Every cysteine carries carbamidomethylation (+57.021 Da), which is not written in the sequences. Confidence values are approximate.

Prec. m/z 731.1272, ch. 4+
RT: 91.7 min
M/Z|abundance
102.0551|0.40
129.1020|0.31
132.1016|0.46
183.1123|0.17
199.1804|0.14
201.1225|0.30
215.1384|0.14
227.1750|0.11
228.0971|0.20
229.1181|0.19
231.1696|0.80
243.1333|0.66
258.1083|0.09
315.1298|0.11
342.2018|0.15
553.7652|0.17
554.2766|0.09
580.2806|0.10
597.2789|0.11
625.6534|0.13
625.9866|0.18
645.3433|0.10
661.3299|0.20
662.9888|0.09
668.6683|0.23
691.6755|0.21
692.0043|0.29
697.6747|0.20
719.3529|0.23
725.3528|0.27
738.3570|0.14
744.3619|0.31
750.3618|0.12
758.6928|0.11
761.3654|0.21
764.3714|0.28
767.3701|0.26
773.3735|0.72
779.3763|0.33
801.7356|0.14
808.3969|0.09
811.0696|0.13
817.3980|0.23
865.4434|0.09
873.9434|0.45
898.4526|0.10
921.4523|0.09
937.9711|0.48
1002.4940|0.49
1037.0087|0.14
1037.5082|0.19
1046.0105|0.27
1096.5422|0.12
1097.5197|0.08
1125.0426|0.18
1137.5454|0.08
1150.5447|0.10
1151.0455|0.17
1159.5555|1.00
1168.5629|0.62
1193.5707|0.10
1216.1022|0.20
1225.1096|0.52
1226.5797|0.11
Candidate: KKICDFENASKPQSIQESTGSIIEVL (99%)
Mods: only the fixed ones | Formula: C126H209N33O44S | Theoretical neutral mass: 2920.4852 Da | Precursor mass error: -1.9 ppm | Cleavages seen: 17 of 25 | Protein match: Peroxisomal multifunctional enzyme type 2 (HSD17B4, P51659) | Location: 274-299 | Species: Homo sapiens | Precursor neutral mass: 2920.480 Da | Residues whose order the peaks leave open: I3-D5, F6-E7, N8-A9, P12-S14, I23-E24
Peak assignments: b21-H2O^2 at 1159.5555 | y2 at 231.1696 | int IE at 243.1333 | b21^2 at 1168.5629 | b22^2 at 1225.1096 | b17^2 at 1002.4940 | b16^2 at 937.9711 | y1 at 132.1016 | b15^2 at 873.9434 | imm(E) at 102.0551 | b21^3 at 779.3763 | b2^2 at 129.1020 | int SI at 201.1225 | b18^2 at 1046.0105 | b17^3 at 668.6683 | b14^2 at 817.3980 | b18^3 at 697.6747 | b22-H2O^2 at 1216.1022 | b11^2 at 661.3299 | b18-NH3^2 at 1037.5082 | int EV at 229.1181 | b20^2 at 1125.0426 | b16^3+i at 625.9866 | b9^2 at 553.7652 | int SI-H2O at 183.1123 | y3-H2O at 342.2018 | int IE-CO at 215.1384 | int II-CO at 199.1804 | b18-H2O^2 at 1037.0087 | b16^3 at 625.6534 | b19^2 at 1096.5422 | b20^3 at 750.3618 | int II at 227.1750 | int ENA at 315.1298 | b10^2 at 597.2789 | b5 at 645.3433 | b10 at 1193.5707 | b7 at 921.4523 | int QE at 258.1083 | b14-H2O^2 at 808.3969

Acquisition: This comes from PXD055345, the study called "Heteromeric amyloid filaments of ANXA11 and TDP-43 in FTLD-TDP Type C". Sample from Homo sapiens. The sample: material: prefrontal cortex, sarkosyl-insoluble filament extract; clinical group: FTLD-TDP type C; extract: sarkosyl-insoluble, chymotrypsin digest; fraction: 5. Proteolysis: chymotrypsin. Acquisition details: instrument Q Exactive Plus, fragmentation HCD.